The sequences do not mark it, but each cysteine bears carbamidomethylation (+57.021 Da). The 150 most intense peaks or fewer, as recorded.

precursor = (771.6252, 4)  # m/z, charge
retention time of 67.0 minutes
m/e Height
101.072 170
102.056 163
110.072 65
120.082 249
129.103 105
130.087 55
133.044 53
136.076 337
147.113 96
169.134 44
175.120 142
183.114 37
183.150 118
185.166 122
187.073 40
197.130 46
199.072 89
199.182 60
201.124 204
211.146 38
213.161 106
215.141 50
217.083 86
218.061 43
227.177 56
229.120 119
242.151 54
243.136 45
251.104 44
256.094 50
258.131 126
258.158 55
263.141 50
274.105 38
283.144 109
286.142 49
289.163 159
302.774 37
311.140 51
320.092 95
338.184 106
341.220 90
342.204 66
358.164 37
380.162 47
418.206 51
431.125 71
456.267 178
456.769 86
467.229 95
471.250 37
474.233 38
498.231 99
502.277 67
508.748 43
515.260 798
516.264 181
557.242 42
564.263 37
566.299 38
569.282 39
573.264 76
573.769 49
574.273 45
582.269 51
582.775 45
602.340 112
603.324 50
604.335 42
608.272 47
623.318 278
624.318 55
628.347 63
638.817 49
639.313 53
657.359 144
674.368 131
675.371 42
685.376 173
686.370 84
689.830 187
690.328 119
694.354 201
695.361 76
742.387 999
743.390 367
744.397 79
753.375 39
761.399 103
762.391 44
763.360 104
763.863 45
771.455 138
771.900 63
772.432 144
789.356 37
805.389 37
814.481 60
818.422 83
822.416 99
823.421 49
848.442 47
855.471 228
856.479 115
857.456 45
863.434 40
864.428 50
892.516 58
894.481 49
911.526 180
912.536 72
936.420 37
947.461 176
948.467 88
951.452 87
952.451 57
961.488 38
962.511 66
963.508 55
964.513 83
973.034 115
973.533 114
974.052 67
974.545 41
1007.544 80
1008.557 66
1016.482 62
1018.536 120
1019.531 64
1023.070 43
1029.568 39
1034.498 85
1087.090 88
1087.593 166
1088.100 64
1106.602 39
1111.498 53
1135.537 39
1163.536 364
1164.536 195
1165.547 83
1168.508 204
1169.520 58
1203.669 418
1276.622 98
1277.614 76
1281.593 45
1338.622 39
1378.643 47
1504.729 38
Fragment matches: y1 = 175.120, y2 = 289.163, y3 = 418.206, y4 = 515.260, y4(2+) = 258.131, y5 = 628.347, y6 = 685.376, y7 = 742.387, y8 = 855.471, y9 = 1018.536, b2 = 258.158, b4 = 502.277, b5 = 603.324, b6 = 674.368, b7 = 761.399, b8 = 818.422, b9 = 947.461, b9(2+) = 474.233, b10 = 1034.498, b11 = 1163.536, b11(2+) = 582.269, b12 = 1276.622, b12(2+) = 638.817, b14 = 1504.729, y4-NH3 = 498.231, b3-NH3 = 338.184, b10-H2O = 1016.482, b10-H2O(2+) = 508.748, b11-H2O(2+) = 573.264, b18-NH3(2+) = 951.452, a11 = 1135.537, LP-CO internal = 183.150, GE internal = 187.073, ES-H2O internal = 199.072, IL-CO internal = 199.182, LD-CO internal = 201.124, LP internal = 211.146, EI-CO internal = 215.141, ES internal = 217.083, IL internal = 227.177, LD internal = 229.120, EI internal = 243.136, SGE-H2O internal = 256.094, SGE internal = 274.105, GDM(ox) internal = 320.092, LGGL internal = 341.220, ILD internal = 342.204, DLE internal = 358.164, EILD internal = 471.250, immonium E = 102.056, immonium F = 120.082, immonium Y = 136.076, y4+i = 516.264, b11-H2O(2+)+i = 573.769, b11-H2O(2+)+2i = 574.273, b11(2+)+i = 582.775, b12(2+)+i = 639.313, b6+i = 675.371, y7+i = 743.390, y7+2i = 744.397, y8+i = 856.479, b9+i = 948.467, y9+i = 1019.531, b11+i = 1164.536, b11+2i = 1165.547, b12+i = 1277.614
Candidates:
1. RTPFTASGESEILDLEGDM(ox)YLGGLPENR | almost certain
Modifications: oxidation on M19
Chemical formula: C132H207N35O48S
Cleavages seen: 20 of 27
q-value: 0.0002
Measured neutral mass: 3082.472 Da

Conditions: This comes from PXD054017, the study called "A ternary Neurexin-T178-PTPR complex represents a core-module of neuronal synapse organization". Species listed for the study: Mus musculus and Rattus norvegicus. The sample was digested using trypsin. Fragmentation by HCD.